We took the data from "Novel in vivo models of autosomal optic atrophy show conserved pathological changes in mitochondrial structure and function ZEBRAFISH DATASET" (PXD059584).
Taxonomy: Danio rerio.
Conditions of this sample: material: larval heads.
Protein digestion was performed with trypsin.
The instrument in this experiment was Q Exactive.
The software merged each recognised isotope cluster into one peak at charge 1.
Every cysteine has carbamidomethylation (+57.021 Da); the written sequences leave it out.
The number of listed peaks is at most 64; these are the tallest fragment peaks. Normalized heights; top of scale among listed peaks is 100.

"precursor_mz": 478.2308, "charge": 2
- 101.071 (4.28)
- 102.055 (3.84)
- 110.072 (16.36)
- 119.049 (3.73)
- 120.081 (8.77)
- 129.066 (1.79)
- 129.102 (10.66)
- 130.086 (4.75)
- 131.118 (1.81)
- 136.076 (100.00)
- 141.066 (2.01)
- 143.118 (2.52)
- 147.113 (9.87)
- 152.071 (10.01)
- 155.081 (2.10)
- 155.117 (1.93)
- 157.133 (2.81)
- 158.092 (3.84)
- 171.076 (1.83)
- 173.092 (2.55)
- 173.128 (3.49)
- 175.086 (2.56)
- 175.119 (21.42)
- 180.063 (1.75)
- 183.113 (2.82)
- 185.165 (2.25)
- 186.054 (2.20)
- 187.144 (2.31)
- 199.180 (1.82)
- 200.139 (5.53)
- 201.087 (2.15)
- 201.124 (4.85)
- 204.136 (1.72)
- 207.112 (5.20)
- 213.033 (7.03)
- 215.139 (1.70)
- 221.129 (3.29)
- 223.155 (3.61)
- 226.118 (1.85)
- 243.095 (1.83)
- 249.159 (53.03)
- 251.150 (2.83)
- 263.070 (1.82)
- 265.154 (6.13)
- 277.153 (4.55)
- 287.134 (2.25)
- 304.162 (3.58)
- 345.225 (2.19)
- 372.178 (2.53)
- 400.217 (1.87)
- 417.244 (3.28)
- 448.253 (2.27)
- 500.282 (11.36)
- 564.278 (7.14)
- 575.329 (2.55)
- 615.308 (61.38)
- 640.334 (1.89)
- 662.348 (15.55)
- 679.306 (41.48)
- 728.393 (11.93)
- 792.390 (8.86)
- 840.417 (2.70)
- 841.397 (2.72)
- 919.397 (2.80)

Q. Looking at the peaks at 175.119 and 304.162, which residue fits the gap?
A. The interval measures 129.043 and matches glutamate (E), residue mass 129.043.

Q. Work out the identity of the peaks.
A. 175.12 y1, 304.16 y2, 417.24 y3, 564.28 y4, 679.31 y5, 792.39 y6, 277.15 b2, 158.09 y1-NH3, 287.13 y2-NH3, 400.22 y3-NH3, 500.28 y4-CH4SO, 615.31 y5-CH4SO, 728.39 y6-CH4SO, 249.16 a2, 263.07 internal DM[Oxidation], 102.06 immonium E, 136.08 immonium Y

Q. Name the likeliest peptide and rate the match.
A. YIDM[Oxidation]IER
Estimated confidence: high, 99%

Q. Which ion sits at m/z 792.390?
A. The signal at m/z 792.390 is annotated y6: the last 6 residues (IDMIER), charge 1+.

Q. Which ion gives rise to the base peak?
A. You are looking at immonium Y at m/z 136.076, which corresponds to the immonium ion of tyrosine.

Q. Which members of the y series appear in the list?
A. y1, y2, y3, y4, y5 and y6.